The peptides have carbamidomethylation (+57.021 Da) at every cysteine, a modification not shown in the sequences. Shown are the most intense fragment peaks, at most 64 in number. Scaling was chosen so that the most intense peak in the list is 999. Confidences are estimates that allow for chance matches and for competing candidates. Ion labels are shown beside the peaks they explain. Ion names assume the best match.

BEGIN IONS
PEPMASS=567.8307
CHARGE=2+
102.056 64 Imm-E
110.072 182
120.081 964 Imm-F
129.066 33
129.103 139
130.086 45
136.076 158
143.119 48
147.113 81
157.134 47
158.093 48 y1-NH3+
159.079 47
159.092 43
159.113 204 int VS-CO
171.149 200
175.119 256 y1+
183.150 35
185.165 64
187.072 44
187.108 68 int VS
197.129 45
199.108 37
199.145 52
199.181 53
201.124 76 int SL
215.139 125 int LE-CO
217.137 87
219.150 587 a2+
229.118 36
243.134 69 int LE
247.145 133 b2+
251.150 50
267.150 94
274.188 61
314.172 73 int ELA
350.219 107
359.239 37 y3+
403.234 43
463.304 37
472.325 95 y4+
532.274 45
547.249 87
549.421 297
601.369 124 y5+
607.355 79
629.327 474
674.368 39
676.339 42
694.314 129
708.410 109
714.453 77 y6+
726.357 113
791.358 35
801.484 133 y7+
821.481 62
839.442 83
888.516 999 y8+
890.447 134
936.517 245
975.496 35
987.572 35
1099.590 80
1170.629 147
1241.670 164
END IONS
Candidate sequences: {"FVSSLELALR": "near certain, 99%"}
Mods: none | Elemental formula: C52H87N13O15 | Monoisotopic mass: 1133.6445 Da | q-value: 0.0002 | Measured neutral mass: 1133.647 Da | Stretches of unproven order: F1-V2, A8-L9

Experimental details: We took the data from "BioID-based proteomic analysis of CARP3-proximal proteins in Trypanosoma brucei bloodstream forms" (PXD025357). Species of origin: Trypanosoma brucei. Recorded for this sample: material: cells; time: bloodstream form. Protease used: trypsin. Source instrument: Q Exactive. These are deconvoluted peaks, so an ion of higher charge, the precursor included, can appear at its 1+ m/z.